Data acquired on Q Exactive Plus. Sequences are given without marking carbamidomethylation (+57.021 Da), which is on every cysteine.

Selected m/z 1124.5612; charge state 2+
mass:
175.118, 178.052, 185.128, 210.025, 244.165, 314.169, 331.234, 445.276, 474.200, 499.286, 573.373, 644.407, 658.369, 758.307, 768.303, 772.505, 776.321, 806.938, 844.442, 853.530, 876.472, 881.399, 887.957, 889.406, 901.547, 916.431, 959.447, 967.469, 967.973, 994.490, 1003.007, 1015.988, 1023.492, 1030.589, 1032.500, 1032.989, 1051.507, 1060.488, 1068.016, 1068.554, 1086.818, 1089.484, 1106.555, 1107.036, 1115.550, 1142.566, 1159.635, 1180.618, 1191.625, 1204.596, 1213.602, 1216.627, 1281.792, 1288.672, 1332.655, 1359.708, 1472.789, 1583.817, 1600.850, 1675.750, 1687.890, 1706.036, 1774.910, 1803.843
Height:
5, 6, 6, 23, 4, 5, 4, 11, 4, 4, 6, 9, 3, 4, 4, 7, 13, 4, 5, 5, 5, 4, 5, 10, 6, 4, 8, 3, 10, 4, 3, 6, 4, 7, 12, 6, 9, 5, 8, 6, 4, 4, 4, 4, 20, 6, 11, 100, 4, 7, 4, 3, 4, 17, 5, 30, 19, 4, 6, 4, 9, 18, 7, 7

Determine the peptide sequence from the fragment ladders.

Precursor m/z 1124.5612 at 2+ works out to 2247.108 Da neutral mass.

Start at 19.018 (water plus a proton) and follow the y series from the C-terminus:
y? 331.234: +312.216 = maybe R + R
y? 445.276: +114.042 = N
y? 573.373: +128.097 = K
y? 644.407: +71.034 = A
y? 772.505: +128.098 = K
y? 901.547: +129.042 = E
y? 1030.589: +129.042 = E
y? 1159.635: +129.046 = E
y? 1288.672: +129.037 = E
y? 1359.708: +71.036 = A
y? 1472.789: +113.081 = L/I
y? 1600.850: +128.061 = Q
y? 1687.890: +87.040 = S
y? 1774.910: +87.020 = S
Gap from the last y ion to MH+: 473.21 = residues left unassigned

We read the b series from the N-terminus, starting from a proton (1.007):
b2 185.128: +184.121 = a gap, perhaps A + L/I
b3 314.169: +129.041 = E
b4 474.200: +160.031 = C(+57.02)
b? 776.321: +302.121 = residues left unassigned
b? 889.406: +113.085 = L/I
b? 1089.484: +200.078 = a gap, perhaps A + E
b? 1675.750: +586.266 = residues left unassigned
b? 1803.843: +128.093 = K

What the steps support is <184.121>ECSSQLAEEEEKAKN<312.216>; they leave the rest open. L stands for leucine or isoleucine, which have the same mass.

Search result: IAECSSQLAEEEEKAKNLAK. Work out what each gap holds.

IA accounts for the 184.121 gap (calc. 184.121).
LAK accounts for the 312.216 gap (calc. 312.216).
Calculated mass 2247.105 Da; observed 2247.108 Da.

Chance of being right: 99%
Peak assignments:
m/z 331.234: y3
m/z 445.276: y4
m/z 573.373: y5
m/z 644.407: y6
m/z 772.505: y7
m/z 901.547: y8
m/z 1030.589: y9
m/z 1159.635: y10
m/z 1288.672: y11
m/z 1359.708: y12
m/z 1472.789: y13
m/z 1600.850: y14
m/z 1687.890: y15
m/z 844.442: y15 2+
m/z 1774.910: y16
m/z 887.957: y16 2+
m/z 967.973: y17 2+
m/z 1032.500: y18 2+
m/z 1068.016: y19 2+
m/z 185.128: b2
m/z 314.169: b3
m/z 474.200: b4
m/z 776.321: b7
m/z 889.406: b8
m/z 1089.484: b10
m/z 1675.750: b15
m/z 1803.843: b16
m/z 959.447: b17 2+
m/z 1015.988: b18 2+
m/z 1051.507: b19 2+
m/z 1583.817: y14-NH3
m/z 1023.492: y18-H2O 2+
m/z 758.307: b7-H2O
m/z 1115.550: parent-H2O 2+
m/z 1032.989: y18 2+ M+1